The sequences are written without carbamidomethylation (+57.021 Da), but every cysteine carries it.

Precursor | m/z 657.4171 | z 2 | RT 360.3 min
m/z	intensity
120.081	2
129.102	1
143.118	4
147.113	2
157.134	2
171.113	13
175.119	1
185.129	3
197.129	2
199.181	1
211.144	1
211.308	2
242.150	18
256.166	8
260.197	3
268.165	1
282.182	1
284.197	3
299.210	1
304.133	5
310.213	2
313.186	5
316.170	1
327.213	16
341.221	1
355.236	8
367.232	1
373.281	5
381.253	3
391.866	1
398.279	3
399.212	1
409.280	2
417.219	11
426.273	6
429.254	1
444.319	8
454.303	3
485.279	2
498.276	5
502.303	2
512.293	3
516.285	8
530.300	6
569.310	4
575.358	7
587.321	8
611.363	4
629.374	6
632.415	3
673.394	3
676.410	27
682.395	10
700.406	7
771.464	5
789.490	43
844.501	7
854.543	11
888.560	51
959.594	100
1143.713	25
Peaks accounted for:
147.11  y1
260.20  y2
373.28  y3
444.32  y4
575.36  y5
676.41  y6
789.49  y7
888.56  y8
959.59  y9
1143.71  y11
171.11  b2
242.15  b3
355.24  b4
426.27  b5
129.10  y1-H2O
143.12  a2
398.28  a5
157.13  int(AL-CO)
185.13  int(AL)
256.17  int(AAL)
284.20  int(LAV)
304.13  int(TMA)
316.17  int(MAL)
417.22  int(LTMA)
429.25  int(MALL)
Sequences that fit:
  VAALAVLTMALLK (0.99)
Formula: C61H112N14O15S
Calculated mass: 1312.8152 Da
Matched intensity: 72%
Backbone bonds with an ion: 11 of 12
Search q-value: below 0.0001
From protein: Dense granule protein GRA14 (BN1205_091840, B6KF82)
Species: Toxoplasma gondii
Precursor neutral mass: 1312.820 Da
Stretches of unproven order: V1-A2

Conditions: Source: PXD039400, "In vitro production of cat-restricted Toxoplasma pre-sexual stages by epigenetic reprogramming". Organisms in this study: Homo sapiens and Toxoplasma gondii RH. Experimental condition: strain: RH AP2XII-1 mAID / AP2XI-2 mAID; material: infected human foreskin fibroblast cells; genotype: AP2XII-1 and AP2XI-2 conditional double knockdown (auxin-inducible degron); treatment: indole-3-acetic acid (AP2 depletion); time: 48 h; medium: DMEM with 10% fetal bovine serum. Enzyme used for proteolysis: trypsin. The measurements were made on Q Exactive HF.